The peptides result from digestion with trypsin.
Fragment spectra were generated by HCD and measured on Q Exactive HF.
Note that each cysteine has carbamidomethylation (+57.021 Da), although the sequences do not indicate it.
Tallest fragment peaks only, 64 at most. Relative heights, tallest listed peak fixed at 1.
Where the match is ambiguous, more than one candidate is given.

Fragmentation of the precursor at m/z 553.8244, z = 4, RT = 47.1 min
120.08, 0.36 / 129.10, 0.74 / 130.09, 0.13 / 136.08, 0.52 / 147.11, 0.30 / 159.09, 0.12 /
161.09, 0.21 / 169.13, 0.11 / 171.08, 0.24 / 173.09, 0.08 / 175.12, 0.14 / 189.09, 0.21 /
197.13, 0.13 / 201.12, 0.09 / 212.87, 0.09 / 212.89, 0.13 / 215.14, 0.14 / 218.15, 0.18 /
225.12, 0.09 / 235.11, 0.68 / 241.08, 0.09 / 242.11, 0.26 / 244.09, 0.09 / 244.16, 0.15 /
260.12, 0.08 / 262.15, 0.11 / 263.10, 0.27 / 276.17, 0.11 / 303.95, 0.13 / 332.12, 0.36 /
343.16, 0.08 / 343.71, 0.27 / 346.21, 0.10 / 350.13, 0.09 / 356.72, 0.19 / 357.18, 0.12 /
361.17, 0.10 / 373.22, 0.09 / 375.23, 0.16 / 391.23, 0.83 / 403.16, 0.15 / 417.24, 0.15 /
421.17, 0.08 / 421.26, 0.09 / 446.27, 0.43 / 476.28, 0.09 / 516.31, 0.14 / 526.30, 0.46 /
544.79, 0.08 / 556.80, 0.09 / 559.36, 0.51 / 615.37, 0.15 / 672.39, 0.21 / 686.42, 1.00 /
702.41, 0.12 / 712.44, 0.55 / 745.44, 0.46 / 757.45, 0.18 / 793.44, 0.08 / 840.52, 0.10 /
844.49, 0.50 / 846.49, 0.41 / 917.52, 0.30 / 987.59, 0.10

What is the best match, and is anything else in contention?
KKELQELNELFKPVVAAQK, confident

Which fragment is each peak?
120.08 = Imm-F; 129.10 = b2^2; 130.09 = y1-17; 147.11 = y1; 346.21 = y3; 356.72 = y7^2; 357.18 = int(ELN); 373.22 = int(FKP); 417.24 = y4; 516.31 = y5; 556.80 = b9^2; 615.37 = y6; 672.39 = y12^2; 712.44 = y7; 793.44 = y14^2; 840.52 = y8; 987.59 = y9

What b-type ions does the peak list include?
b2 and b9.